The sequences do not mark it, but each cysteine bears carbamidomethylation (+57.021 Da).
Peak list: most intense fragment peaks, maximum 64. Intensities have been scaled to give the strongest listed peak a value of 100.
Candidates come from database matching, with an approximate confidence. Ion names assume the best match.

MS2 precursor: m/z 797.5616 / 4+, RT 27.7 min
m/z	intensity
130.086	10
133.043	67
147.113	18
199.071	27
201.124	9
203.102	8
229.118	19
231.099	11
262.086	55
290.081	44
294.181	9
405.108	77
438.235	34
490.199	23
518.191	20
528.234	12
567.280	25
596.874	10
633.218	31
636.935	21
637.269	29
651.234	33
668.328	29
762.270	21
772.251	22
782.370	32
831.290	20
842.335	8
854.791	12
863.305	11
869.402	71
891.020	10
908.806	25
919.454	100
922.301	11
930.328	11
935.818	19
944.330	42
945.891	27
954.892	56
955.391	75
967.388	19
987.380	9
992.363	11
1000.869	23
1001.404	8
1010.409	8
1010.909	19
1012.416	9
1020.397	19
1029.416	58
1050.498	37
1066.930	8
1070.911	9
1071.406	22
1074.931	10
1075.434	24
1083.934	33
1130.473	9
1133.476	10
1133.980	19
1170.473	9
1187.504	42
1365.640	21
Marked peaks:
y1-NH3: 130.086
a1: 133.043
y1: 147.113
internal DI-CO: 201.124
internal TE-CO: 203.102
internal DI: 229.118
internal TE: 231.099
a2: 262.086
b2: 290.081
y2: 294.181
b3: 405.108
y4: 438.235
a4: 490.199
b4: 518.191
y5: 567.280
b5: 633.218
y6: 668.328
b6: 762.270
y7: 782.370
y8: 869.402
b7: 922.301
y17-H2O++: 945.891
y17++: 954.892
y17++ 13C: 955.391
y18-H2O++: 1010.409
y18-NH3++: 1010.909
y9-NH3: 1012.416
y9: 1029.416
y19-H2O++: 1074.931
y19-NH3++: 1075.434
y19++: 1083.934
y10: 1130.473
y20++: 1133.476
y20++ 13C: 1133.980
y11-NH3: 1170.473
y11: 1187.504
Best match: CEDIDECVEEPEICALGTCSNTEGSFK with a potassium ion in place of a proton (+37.956 Da) (unlocalised) 0.90
Neutral mass: 3186.217 Da

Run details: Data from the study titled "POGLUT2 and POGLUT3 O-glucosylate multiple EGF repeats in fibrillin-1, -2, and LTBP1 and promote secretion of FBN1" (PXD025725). Species of origin: Homo sapiens. Sample conditions: strain: HEK293T; material: recombinant protein purified from conditioned medium; genotype: wild type; protein: FBN1 C-terminal fragment. Protein cleavage by trypsin. Acquisition: HCD on Q Exactive.